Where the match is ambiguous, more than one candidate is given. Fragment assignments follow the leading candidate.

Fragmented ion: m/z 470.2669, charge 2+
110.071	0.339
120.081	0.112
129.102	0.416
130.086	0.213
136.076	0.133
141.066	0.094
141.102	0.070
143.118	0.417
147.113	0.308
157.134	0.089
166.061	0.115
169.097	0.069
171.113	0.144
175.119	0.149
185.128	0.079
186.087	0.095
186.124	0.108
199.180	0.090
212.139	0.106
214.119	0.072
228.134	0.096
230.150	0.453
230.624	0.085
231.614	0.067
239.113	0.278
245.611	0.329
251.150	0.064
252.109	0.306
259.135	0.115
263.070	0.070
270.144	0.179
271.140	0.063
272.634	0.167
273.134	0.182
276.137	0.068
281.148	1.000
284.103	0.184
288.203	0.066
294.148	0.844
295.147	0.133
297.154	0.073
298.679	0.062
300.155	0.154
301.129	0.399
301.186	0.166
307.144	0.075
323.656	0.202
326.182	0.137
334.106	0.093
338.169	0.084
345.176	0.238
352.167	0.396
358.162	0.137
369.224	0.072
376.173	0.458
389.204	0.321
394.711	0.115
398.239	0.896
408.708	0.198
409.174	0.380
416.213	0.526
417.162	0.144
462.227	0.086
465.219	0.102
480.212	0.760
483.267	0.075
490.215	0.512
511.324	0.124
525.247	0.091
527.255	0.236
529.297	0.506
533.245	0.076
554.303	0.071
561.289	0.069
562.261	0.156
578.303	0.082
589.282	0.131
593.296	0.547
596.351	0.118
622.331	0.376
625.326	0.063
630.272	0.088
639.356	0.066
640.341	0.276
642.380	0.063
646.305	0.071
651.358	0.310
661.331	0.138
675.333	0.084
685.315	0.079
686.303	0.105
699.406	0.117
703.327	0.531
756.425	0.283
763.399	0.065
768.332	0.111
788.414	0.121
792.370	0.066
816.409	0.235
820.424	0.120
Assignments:
m/z 147.11: y1 +K
m/z 301.19: y3 +PG
m/z 398.24: y4 +P
m/z 511.32: y5 +I
m/z 186.09: b3 +GGA
m/z 129.10: y1-18
m/z 130.09: y1-17
m/z 186.12: y2-18
Matches:
  GGAGSVIPPGK [80%]
Observed mass: 938.519 Da

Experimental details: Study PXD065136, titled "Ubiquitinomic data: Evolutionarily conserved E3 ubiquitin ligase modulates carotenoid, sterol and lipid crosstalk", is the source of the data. Taxon: Phaffia rhodozyma. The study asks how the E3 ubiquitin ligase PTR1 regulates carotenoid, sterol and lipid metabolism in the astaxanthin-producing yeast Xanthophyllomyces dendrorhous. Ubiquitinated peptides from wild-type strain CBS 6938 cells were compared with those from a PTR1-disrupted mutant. Conditions of this sample: strain: CBS 6938; material: cells; time: 12 h culture; extract: K-ε-GG ubiquitin remnant peptide enrichment. enzyme=trypsin. Measured on Q Exactive HF-X (HCD).